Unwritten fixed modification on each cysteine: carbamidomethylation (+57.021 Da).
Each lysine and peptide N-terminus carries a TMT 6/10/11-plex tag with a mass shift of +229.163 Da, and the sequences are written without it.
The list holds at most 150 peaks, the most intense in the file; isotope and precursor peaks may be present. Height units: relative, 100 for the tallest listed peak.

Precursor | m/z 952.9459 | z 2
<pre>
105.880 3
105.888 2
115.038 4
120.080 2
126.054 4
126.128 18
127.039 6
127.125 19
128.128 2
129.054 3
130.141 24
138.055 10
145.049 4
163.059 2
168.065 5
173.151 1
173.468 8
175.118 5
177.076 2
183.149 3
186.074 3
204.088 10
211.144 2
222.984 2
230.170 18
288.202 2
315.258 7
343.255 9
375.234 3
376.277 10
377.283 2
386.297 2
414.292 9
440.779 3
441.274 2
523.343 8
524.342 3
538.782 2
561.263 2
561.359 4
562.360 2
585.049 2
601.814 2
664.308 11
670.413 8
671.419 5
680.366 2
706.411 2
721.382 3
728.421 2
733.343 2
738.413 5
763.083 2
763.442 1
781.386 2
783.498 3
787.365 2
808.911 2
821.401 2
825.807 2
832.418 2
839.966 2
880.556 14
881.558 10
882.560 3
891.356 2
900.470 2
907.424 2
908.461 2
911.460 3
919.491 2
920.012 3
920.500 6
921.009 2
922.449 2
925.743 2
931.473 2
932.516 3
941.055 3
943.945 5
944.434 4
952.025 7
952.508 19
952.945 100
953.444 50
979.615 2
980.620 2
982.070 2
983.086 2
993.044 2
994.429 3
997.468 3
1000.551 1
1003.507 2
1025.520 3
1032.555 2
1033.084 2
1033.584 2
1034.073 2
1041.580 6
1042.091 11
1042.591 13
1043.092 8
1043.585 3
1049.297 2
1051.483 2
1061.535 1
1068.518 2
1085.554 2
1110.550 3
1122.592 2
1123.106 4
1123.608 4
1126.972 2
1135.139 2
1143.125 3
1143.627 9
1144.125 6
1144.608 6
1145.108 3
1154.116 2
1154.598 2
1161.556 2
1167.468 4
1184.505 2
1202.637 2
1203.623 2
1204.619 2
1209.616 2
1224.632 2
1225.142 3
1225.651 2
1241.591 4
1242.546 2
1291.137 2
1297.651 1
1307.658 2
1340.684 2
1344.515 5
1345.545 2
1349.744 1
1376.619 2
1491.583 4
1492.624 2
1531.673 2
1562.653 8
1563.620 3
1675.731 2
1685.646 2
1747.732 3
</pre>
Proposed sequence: IAFCW(kyn)NTDCESLR
Probability: 90%
Chemical formula: C78[13C]4H126N21[15N]O26S2
Theoretical neutral mass: 1903.8760 Da
Share of listed intensity explained: 46%
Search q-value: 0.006
Protein match: Uncharacterized protein (CHLRE_07g321400v5, A0A2K3DJ22)
Position in protein: 1086-1098
Neutral mass: 1903.877 Da
What each peak is: 952.95: precursor++, 953.44: precursor++ isotope, 130.14: reporter, 127.13: reporter, 126.13: reporter, 230.17: cleaved tag, 664.31: y5+, 414.29: b2+, 343.26: b1+, 1562.65: y12+, 315.26: a1+, 1344.52: y10+, 943.95: precursor-H2O++, 175.12: y1+, 1241.59: b8+, 944.43: precursor-NH3++, 1491.58: y11+, 561.36: b3+, 1167.47: y9-NH3+, 375.23: y3+, 721.38: b4+, 1025.52: b6+, 994.43: y8+, 911.46: b5+, 1184.51: y9+, 120.08: imm(F), 128.13: reporter, 386.30: a2+, 562.36: b3+ isotope, 288.20: y2+

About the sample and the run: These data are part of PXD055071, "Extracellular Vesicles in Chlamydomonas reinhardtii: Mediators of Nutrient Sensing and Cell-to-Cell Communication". Sample organism: Chlamydomonas reinhardtii. Recorded for this sample: material: extracellular vesicles from culture medium. The peptides result from digestion with trypsin. Recorded with HCD fragmentation (instrument: Orbitrap Fusion).